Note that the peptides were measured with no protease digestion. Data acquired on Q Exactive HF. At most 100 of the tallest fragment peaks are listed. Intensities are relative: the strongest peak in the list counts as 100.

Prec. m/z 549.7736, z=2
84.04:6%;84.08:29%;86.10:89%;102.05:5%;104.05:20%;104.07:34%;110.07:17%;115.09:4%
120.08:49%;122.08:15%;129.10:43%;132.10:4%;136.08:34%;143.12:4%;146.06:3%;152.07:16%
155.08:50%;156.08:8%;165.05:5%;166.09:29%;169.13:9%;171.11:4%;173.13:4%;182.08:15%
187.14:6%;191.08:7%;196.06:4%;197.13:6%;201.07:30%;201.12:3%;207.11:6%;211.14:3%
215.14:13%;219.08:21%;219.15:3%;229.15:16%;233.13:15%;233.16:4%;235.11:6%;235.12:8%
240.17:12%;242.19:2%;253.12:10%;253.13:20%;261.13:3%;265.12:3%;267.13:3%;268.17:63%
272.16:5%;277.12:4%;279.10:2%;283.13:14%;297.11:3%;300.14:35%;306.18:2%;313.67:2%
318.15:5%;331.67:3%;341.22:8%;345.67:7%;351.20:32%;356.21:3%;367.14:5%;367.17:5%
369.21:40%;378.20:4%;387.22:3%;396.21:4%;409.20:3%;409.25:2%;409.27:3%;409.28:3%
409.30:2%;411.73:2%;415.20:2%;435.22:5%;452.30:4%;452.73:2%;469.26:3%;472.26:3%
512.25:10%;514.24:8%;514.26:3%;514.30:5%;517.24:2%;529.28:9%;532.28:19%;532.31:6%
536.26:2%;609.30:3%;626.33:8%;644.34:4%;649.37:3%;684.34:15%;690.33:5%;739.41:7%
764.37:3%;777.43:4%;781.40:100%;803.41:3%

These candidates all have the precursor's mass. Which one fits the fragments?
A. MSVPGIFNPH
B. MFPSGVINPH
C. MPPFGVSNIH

MSVPGIFNPH, option A.

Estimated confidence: almost certain
Ions assigned:
imm. L/I	86.10
imm. M	104.05
imm. H	110.07
imm. F	120.08
y1	156.08
a2	191.08
b2-H2O	201.07
b2	219.08
y2-H2O	235.12
y2	253.13
internal PGI	268.17
b3-H2O	300.14
b3	318.15
y3	367.17
b4	415.20
internal IFNP	472.26
y4	514.24
internal PGIFN	529.28
internal PGIFNP	626.33
y6	684.34
y7-NH3	764.37
y7	781.40